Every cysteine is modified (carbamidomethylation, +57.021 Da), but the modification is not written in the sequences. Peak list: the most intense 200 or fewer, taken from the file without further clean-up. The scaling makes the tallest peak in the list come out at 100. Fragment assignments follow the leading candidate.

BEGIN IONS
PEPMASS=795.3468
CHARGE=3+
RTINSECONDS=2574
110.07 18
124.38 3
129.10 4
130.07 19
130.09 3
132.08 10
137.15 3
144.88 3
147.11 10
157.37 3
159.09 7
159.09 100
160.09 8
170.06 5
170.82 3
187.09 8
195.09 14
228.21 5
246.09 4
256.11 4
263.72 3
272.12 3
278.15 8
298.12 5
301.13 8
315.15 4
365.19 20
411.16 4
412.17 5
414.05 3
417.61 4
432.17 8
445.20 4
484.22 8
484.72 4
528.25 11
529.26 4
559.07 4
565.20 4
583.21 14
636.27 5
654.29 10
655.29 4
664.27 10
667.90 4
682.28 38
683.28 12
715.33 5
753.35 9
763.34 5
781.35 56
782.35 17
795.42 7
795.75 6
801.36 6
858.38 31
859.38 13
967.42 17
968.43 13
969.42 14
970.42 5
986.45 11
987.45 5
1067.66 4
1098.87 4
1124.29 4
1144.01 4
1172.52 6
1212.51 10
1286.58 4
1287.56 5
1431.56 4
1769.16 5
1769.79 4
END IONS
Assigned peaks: y1 +K 147.11, y2 +M 278.15, y3 +S 365.19, y4 +Y 528.25, y6 +SW 801.36, y7 +G 858.38, y8 +Q 986.45, y9 +W 1172.52, b2 +HG 195.09, b4 +TD 411.16, b6 +DG 583.21, b7 +V 682.28, b8 +V 781.35, b9 +W 967.42, b9^2+ 484.22, b11 +MN 1212.51, y1-H2O 129.10, y1-NH3 130.09, y8-NH3 969.42, b6-H2O 565.20, b7-H2O 664.27, b8-H2O 763.34, a7 654.29, a8 753.35, MN internal 246.09, DGV internal 272.12, NW internal 301.13, WQ internal 315.15, WMN internal 432.17, immonium H 110.07, immonium W 159.09, immonium W iso1 160.09, b9^2+ iso1 484.72, y4 iso1 529.26, a7 iso1 655.29, b7 iso1 683.28, b8 iso1 782.35, y7 iso1 859.38, b9 iso1 968.43, y8-NH3 iso1 970.42, y8 iso1 987.45
Top candidate: HGTDDGVVWMNWQGSWYSMK (prob. 99%)
Modified residues: none
Precursor mass error: +1.5 ppm
Cleavages seen: 14 of 19
Order not shown by the fragments: H1-G2, T3-D4, D5-G6, M10-N11, S15-W16

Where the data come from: Proteolytic enzyme: trypsin. Measurements were performed with Q Exactive as the instrument.